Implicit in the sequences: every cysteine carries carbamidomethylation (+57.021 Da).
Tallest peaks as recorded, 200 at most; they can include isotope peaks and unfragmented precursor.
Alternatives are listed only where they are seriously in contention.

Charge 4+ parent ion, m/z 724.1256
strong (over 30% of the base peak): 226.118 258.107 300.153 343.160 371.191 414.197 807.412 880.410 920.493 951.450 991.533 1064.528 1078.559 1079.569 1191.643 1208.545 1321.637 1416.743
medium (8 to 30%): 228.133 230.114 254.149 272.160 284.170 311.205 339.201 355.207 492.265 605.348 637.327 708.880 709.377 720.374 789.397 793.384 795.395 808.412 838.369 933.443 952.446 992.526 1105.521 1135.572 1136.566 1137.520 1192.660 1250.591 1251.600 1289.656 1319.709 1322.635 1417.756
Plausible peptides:
1. (carb)-IADALASAAGHLDDLPGALSALSDLHAHK: probable, 85%
Mods: carbamylation on the N-terminus; Elemental formula: C125H201N37O42; Calculated monoisotopic mass: 2892.4730 Da; Matched intensity: 69%; Measured neutral mass: 2892.473 Da
Peaks accounted for: 226.12 (internal PGA); 228.13 (b2+); 230.11 (internal ASA); 254.15 (internal LAS-H2O); 258.11 (internal ADA); 272.16 (internal LAS); 284.17 (y2+); 300.15 (internal DAL); 339.20 (internal LPGA); 343.16 (b3+); 355.21 (y3+); 371.19 (internal ADAL); 414.20 (b4+); 492.27 (y4+); 605.35 (y5+); 708.88 (y14++); 709.38 (y14++ isotope); 720.37 (y6+); 789.40 (y7-H2O+); 807.41 (y7+); 808.41 (y7+ isotope); 920.49 (y8+); 991.53 (y9+); 1078.56 (y10+); 1079.57 (y10+ isotope); 1191.64 (y11+); 1319.71 (y13+); 1416.74 (y14+); 1417.76 (y14+ isotope)

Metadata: The proteins underwent trypsin digestion. Instrument | Q Exactive Plus.